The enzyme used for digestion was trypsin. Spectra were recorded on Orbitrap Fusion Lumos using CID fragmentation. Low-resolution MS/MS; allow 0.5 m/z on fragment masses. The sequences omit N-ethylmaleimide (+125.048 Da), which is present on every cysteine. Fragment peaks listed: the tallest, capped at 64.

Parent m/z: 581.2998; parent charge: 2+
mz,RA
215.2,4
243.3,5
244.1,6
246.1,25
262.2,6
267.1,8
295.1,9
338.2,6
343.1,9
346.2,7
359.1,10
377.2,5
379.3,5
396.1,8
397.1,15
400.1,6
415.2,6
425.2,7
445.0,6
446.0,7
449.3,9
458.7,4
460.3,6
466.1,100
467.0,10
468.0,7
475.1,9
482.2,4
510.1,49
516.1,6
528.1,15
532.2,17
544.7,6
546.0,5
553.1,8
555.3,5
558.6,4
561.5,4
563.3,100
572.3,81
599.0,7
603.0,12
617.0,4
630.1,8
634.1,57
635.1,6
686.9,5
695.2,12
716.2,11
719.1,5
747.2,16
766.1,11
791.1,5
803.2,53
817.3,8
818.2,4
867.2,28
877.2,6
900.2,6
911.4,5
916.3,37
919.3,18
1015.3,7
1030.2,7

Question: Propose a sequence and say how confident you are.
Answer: MNISLQNVDK
Confidence: 99%

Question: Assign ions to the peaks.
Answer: y_2 262.2, y_4 475.1, y_5 603.0, y_6 716.2, y_7 803.2, y_8 916.3, y_8^2 458.7, b_2 246.1, b_3 359.1, b_4 446.0, b_8 900.2, b_9 1015.3, y_2-18 244.1, y_3-18 343.1, prec-18^2 572.3

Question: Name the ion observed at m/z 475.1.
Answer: Assignment for m/z 475.1: y_4, i.e. the last 4 residues (NVDK), charge 1+.

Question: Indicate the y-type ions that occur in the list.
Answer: y2, y4, y5, y6, y7 and y8.